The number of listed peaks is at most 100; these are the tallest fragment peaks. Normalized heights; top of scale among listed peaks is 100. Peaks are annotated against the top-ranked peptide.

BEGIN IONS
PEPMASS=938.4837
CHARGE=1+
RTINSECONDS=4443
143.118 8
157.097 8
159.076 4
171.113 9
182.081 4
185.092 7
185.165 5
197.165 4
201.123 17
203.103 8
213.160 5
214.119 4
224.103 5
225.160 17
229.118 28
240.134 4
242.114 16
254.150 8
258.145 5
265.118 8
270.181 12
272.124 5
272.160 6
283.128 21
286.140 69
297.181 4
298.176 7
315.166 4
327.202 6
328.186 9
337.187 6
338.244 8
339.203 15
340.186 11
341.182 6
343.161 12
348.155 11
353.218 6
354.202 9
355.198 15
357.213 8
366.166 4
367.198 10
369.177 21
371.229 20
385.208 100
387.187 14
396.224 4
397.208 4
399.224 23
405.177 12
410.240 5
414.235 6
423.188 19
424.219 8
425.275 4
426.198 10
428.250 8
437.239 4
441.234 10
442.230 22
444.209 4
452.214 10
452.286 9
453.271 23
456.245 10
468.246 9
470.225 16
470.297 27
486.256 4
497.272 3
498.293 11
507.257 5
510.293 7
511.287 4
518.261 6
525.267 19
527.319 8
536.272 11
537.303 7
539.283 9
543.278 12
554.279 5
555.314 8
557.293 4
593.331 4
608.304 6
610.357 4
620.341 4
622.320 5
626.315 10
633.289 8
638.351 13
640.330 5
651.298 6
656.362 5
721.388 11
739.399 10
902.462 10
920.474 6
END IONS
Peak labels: 182.081 (y1 +Y); 283.128 (y2 +T); 554.279 (y5 +LGT); 157.097 (b2 +VG); 270.181 (b3 +I); 385.208 (b4 +D); 498.293 (b5 +L); 555.314 (b6 +G); 656.362 (b7 +T); 265.118 (y2-H2O); 366.166 (y3-H2O); 423.188 (y4-H2O); 536.272 (y5-H2O); 651.298 (y6-H2O); 367.198 (b4-H2O); 537.303 (b6-H2O); 638.351 (b7-H2O); 739.399 (b8-H2O); 357.213 (a4); 470.297 (a5); 527.319 (a6); 920.474 (prec-H2O); 254.150 (int(LGT-H2O)); 272.160 (int(LGT)); 286.140 (int(GID)); 387.187 (int(DLGT)); 399.224 (int(GIDL))
Putative peptide: VGIDLGTTY (confidence 0.99)
Formula: C42H67N9O15
Calculated monoisotopic mass: 937.4757 Da
Bonds covered: 7 of 8
Observed mass: 937.476 Da
Order not fixed by the main ion series: V1-G2

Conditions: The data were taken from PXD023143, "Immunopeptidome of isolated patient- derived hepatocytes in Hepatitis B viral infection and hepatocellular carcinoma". The analysed material came from Homo sapiens. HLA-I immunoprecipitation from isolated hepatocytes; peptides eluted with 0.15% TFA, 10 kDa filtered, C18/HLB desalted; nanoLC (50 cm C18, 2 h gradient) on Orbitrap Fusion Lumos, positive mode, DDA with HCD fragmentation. Conditions of this sample: extract: HLA-I bound peptides (immunoprecipitation). The peptides were measured without protease digestion. Spectra were recorded on Orbitrap Fusion Lumos using HCD fragmentation.